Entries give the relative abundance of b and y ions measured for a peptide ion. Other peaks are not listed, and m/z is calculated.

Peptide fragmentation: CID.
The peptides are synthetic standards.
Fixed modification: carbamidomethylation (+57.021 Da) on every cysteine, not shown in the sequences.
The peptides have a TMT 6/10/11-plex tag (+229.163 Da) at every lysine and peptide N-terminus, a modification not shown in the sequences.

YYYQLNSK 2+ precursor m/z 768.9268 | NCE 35
- 376.276 | 26.0 = y1
- 393.234 | 78.0 = b1
- 463.308 | 41.0 = y2
- 556.297 | 79.0 = b2
- 577.351 | 75.0 = y3
- 690.435 | 87.0 = y4
- 719.360 | 61.0 = b3
- 818.493 | 57.0 = y5
- 847.419 | 91.0 = b4
- 960.503 | 52.0 = b5
- 981.557 | 100.0 = y6
- 1074.546 | 35.0 = b6
- 1144.620 | 99.0 = y7
- 1161.578 | 16.0 = b7

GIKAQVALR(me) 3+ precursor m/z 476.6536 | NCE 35
- 189.135 | 13.0 = y1
- 287.192 | 3.0 = b1
- 302.219 | 1.0 = y2
- 373.256 | 3.0 = y3
- 379.270 | 9.0 = b3++
- 400.276 | 5.0 = b2
- 414.789 | 7.0 = b4++
- 472.324 | 5.0 = y4
- 478.818 | 2.0 = b5++
- 514.843 | 7.0 = y7++
- 528.352 | 33.0 = b6++
- 563.871 | 100.0 = b7++
- 571.385 | 5.0 = y8++
- 600.383 | 23.0 = y5
- 620.413 | 58.0 = b8++
- 671.420 | 3.0 = y6

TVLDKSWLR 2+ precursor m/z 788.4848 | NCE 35
- 288.203 | 2.0 = y2
- 331.218 | 8.0 = b1
- 430.286 | 10.0 = b2
- 459.790 | 58.0 = y5++
- 474.282 | 3.0 = y3
- 508.331 | 2.0 = b5++
- 517.303 | 3.0 = y6++
- 543.370 | 8.0 = b3
- 551.847 | 3.0 = b6++
- 561.314 | 7.0 = y4
- 623.379 | 3.0 = y8++
- 644.887 | 10.0 = b7++
- 658.397 | 100.0 = b4
- 701.429 | 27.0 = b8++
- 918.572 | 98.0 = y5
- 1015.655 | 5.0 = b5
- 1033.599 | 11.0 = y6
- 1102.687 | 2.0 = b6
- 1146.683 | 13.0 = y7
- 1245.752 | 8.0 = y8
- 1288.767 | 5.0 = b7
- 1401.851 | 19.0 = b8

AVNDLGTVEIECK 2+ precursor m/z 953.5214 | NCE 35
- 301.207 | 8.0 = b1
- 376.276 | 8.0 = y1
- 400.276 | 11.0 = b2
- 514.319 | 10.0 = b3
- 536.306 | 27.0 = y2
- 629.346 | 100.0 = b4
- 665.349 | 20.0 = y3
- 742.430 | 25.0 = b5
- 778.433 | 25.0 = y4
- 799.451 | 12.0 = b6
- 803.421 | 1.0 = y12++
- 900.499 | 15.0 = b7
- 907.476 | 26.0 = y5
- 999.567 | 14.0 = b8
- 1006.544 | 15.0 = y6
- 1107.592 | 10.0 = y7
- 1128.610 | 20.0 = b9
- 1164.613 | 37.0 = y8
- 1241.694 | 13.0 = b10
- 1277.697 | 65.0 = y9
- 1370.736 | 16.0 = b11
- 1392.724 | 7.0 = y10
- 1506.767 | 14.0 = y11
- 1530.767 | 3.0 = b12
- 1605.836 | 7.0 = y12

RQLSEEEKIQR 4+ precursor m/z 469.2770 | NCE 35
- 175.119 | 18.2 = y1
- 193.639 | 3.9 = b1++
- 257.669 | 6.5 = b2++
- 303.178 | 3.9 = y2
- 314.211 | 2.6 = b3++
- 344.540 | 7.8 = y6+++
- 357.727 | 5.2 = b4++
- 386.271 | 7.8 = b1
- 387.263 | 18.2 = y4++
- 416.262 | 14.3 = y3
- 416.565 | 2.6 = y8+++
- 422.248 | 14.3 = b5++
- 451.785 | 45.5 = y5++
- 454.259 | 22.1 = y9+++
- 486.769 | 72.7 = b6++
- 496.945 | 14.3 = y10+++
- 514.330 | 2.6 = b2
- 516.306 | 28.6 = y6++
- 524.643 | 49.3 = b9+++
- 551.291 | 9.1 = b7++
- 567.330 | 100.0 = b10+++
- 580.827 | 26.0 = y7++
- 624.343 | 39.0 = y8++
- 627.414 | 2.6 = b3
- 680.885 | 14.3 = y9++
- 729.919 | 3.9 = b8++
- 744.915 | 3.9 = y10++
- 773.519 | 2.6 = y4
- 786.461 | 3.9 = b9++

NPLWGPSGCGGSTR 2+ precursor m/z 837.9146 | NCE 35
- 344.213 | 49.0 = b1
- 363.199 | 1.0 = y3
- 439.693 | 3.0 = y9++
- 441.266 | 14.0 = b2
- 477.242 | 3.0 = y5
- 554.350 | 51.0 = b3
- 561.243 | 3.0 = y11++
- 617.785 | 1.0 = y12++
- 637.272 | 3.0 = y6
- 666.312 | 9.0 = y13++
- 694.294 | 8.0 = y7
- 740.429 | 45.0 = b4
- 781.326 | 4.0 = y8
- 797.451 | 29.0 = b5
- 878.378 | 35.0 = y9
- 894.503 | 3.0 = b6
- 935.400 | 100.0 = y10
- 981.536 | 5.0 = b7
- 1038.557 | 2.0 = b8
- 1121.479 | 54.0 = y11
- 1198.588 | 3.0 = b9
- 1234.563 | 7.0 = y12
- 1255.609 | 2.0 = b10
- 1312.631 | 2.0 = b11
- 1331.616 | 96.0 = y13
- 1399.663 | 2.0 = b12
- 1500.710 | 4.0 = b13

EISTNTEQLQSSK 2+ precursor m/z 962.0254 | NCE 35
- 359.213 | 83.0 = b1
- 376.276 | 35.0 = y1
- 463.308 | 44.0 = y2
- 472.297 | 70.0 = b2
- 550.340 | 100.0 = y3
- 559.329 | 41.0 = b3
- 632.341 | 8.0 = y9++
- 660.377 | 45.0 = b4
- 678.398 | 85.0 = y4
- 774.419 | 55.0 = b5
- 791.482 | 74.0 = y5
- 875.467 | 37.0 = b6
- 919.541 | 77.0 = y6
- 1004.510 | 70.0 = b7
- 1048.584 | 43.0 = y7
- 1132.568 | 81.0 = b8
- 1149.631 | 50.0 = y8
- 1245.652 | 65.0 = b9
- 1263.674 | 51.0 = y9
- 1364.722 | 43.0 = y10
- 1373.711 | 59.0 = b10
- 1451.754 | 95.0 = y11
- 1460.743 | 18.0 = b11
- 1547.775 | 17.0 = b12
- 1564.838 | 52.0 = y12

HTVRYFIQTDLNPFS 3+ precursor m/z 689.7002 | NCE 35
- 350.171 | 5.0 = y3
- 567.345 | 1.0 = b3
- 573.835 | 14.0 = b7++
- 637.864 | 5.0 = b8++
- 745.901 | 4.0 = b10++
- 802.443 | 10.0 = b11++
- 850.936 | 2.0 = y14++
- 859.465 | 100.0 = b12++

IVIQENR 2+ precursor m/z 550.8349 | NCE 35
- 175.119 | 11.0 = y1
- 273.635 | 2.0 = y4++
- 289.162 | 83.0 = y2
- 343.254 | 33.0 = b1
- 418.204 | 3.0 = y3
- 442.323 | 43.0 = b2
- 546.263 | 1.0 = y4
- 555.407 | 21.0 = b3
- 659.347 | 18.0 = y5
- 683.465 | 34.0 = b4
- 758.416 | 52.0 = y6
- 812.508 | 100.0 = b5
- 926.551 | 19.0 = b6

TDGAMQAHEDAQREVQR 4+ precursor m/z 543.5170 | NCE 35
- 175.119 | 3.0 = y1
- 229.801 | 3.0 = y5+++
- 303.178 | 1.0 = y2
- 331.218 | 2.0 = b1
- 344.198 | 2.0 = y5++
- 402.246 | 5.0 = y3
- 408.228 | 2.0 = y6++
- 423.209 | 40.0 = y10+++
- 443.746 | 94.0 = y7++
- 446.245 | 13.0 = b2
- 446.888 | 21.0 = y11+++
- 489.575 | 5.0 = y12+++
- 501.260 | 21.0 = y8++
- 503.266 | 11.0 = b3
- 521.253 | 19.0 = b8++
- 531.289 | 12.0 = y4
- 533.255 | 15.0 = y13+++
- 547.593 | 2.0 = b13+++
- 556.934 | 6.0 = y14+++
- 565.781 | 49.0 = y9++
- 574.303 | 62.0 = b4
- 575.941 | 19.0 = y15+++
- 585.774 | 10.0 = b9++
- 590.607 | 9.0 = b14+++
- 614.283 | 5.0 = y16+++
- 623.630 | 3.0 = b15+++
- 634.311 | 100.0 = y10++
- 643.288 | 43.0 = b10++
- 666.316 | 8.0 = b16+++
- 669.829 | 45.0 = y11++
- 678.806 | 3.0 = b11++
- 687.390 | 4.0 = y5
- 705.344 | 23.0 = b5
- 733.858 | 30.0 = y12++
- 742.836 | 3.0 = b12++
- 799.379 | 4.0 = y13++
- 833.402 | 9.0 = b6
- 886.485 | 2.0 = y7
- 904.440 | 11.0 = b7
- 920.921 | 2.0 = y16++

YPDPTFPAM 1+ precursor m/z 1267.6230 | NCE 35
- 393.234 | 8.0 = b1
- 465.217 | 1.0 = y4
- 490.286 | 1.0 = b2
- 605.313 | 100.0 = b3
- 663.317 | 6.0 = y6
- 803.414 | 9.0 = b5
- 875.397 | 16.0 = y8
- 950.482 | 41.0 = b6
- 1047.535 | 2.0 = b7
- 1118.572 | 11.0 = b8

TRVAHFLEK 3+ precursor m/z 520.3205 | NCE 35
- 376.276 | 53.9 = y1
- 383.239 | 15.4 = y4++
- 397.745 | 38.5 = b5++
- 471.280 | 46.1 = b6++
- 487.319 | 15.4 = b2
- 505.318 | 100.0 = y2
- 527.822 | 7.7 = b7++
- 592.343 | 30.8 = b8++
- 614.872 | 7.7 = y8++
- 618.402 | 53.9 = y3
- 765.471 | 23.1 = y4
- 794.483 | 7.7 = b5